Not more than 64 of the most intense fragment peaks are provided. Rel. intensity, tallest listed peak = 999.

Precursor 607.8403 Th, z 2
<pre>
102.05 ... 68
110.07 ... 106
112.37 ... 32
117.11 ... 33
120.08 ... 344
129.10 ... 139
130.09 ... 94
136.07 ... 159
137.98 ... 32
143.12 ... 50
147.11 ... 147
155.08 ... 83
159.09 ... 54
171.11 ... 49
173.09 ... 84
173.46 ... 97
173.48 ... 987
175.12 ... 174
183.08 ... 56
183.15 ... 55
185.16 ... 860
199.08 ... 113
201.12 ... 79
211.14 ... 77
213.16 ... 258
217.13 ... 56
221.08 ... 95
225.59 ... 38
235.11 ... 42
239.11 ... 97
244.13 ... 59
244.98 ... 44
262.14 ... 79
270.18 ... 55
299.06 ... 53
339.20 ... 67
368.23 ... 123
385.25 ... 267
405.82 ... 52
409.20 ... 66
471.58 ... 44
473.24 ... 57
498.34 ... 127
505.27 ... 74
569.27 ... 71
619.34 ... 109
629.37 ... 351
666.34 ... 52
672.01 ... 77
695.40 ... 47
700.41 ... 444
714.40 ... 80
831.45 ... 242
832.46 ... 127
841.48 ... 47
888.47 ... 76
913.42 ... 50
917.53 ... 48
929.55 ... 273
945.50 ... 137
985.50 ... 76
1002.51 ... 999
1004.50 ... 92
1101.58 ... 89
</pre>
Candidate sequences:
1. LVGNMAMLPLR | 0.99
Modified residues: none
Monoisotopic mass: 1213.6675 Da
Precursor mass error: -1.2 ppm
Matched intensity: 47%
Organism: Labeo rohita
Precursor neutral mass: 1213.666 Da
Residues whose order the peaks leave open: P9-L10
Assigned peaks:
<pre>
102.05 ... 68 [none]
110.07 ... 106 [none]
112.37 ... 32 [none]
117.11 ... 33 [none]
120.08 ... 344 [none]
129.10 ... 139 [none]
130.09 ... 94 [none]
136.07 ... 159 [none]
137.98 ... 32 [none]
143.12 ... 50 [none]
147.11 ... 147 [none]
155.08 ... 83 [none]
159.09 ... 54 [none]
171.11 ... 49 [none]
173.09 ... 84 [none]
173.46 ... 97 [none]
173.48 ... 987 [none]
175.12 ... 174 [y1+]
183.08 ... 56 [none]
183.15 ... 55 [internal LP-CO]
185.16 ... 860 [a2+]
199.08 ... 113 [none]
201.12 ... 79 [none]
211.14 ... 77 [internal LP]
213.16 ... 258 [b2+]
217.13 ... 56 [none]
221.08 ... 95 [none]
225.59 ... 38 [none]
235.11 ... 42 [none]
239.11 ... 97 [none]
244.13 ... 59 [none]
244.98 ... 44 [none]
262.14 ... 79 [none]
270.18 ... 55 [b3+]
299.06 ... 53 [none]
339.20 ... 67 [none]
368.23 ... 123 [y3-NH3+]
385.25 ... 267 [y3+]
405.82 ... 52 [none]
409.20 ... 66 [none]
471.58 ... 44 [none]
473.24 ... 57 [none]
498.34 ... 127 [y4+]
505.27 ... 74 [none]
569.27 ... 71 [b6-NH3+]
619.34 ... 109 [none]
629.37 ... 351 [y5+]
666.34 ... 52 [none]
672.01 ... 77 [none]
695.40 ... 47 [none]
700.41 ... 444 [y6+]
714.40 ... 80 [none]
831.45 ... 242 [y7+]
832.46 ... 127 [none]
841.48 ... 47 [none]
888.47 ... 76 [none]
913.42 ... 50 [none]
917.53 ... 48 [none]
929.55 ... 273 [none]
945.50 ... 137 [y8+]
985.50 ... 76 [none]
1002.51 ... 999 [y9+]
1004.50 ... 92 [none]
1101.58 ... 89 [y10+]
</pre>

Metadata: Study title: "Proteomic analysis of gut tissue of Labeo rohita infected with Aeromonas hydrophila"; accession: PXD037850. Species of origin: Labeo rohita. Recorded for this sample: material: intestine tissue; treatment: vehicle (PBS injection); time: 48 hours post infection. The peptides result from digestion with trypsin. Instrument: Orbitrap Fusion; fragmentation: HCD.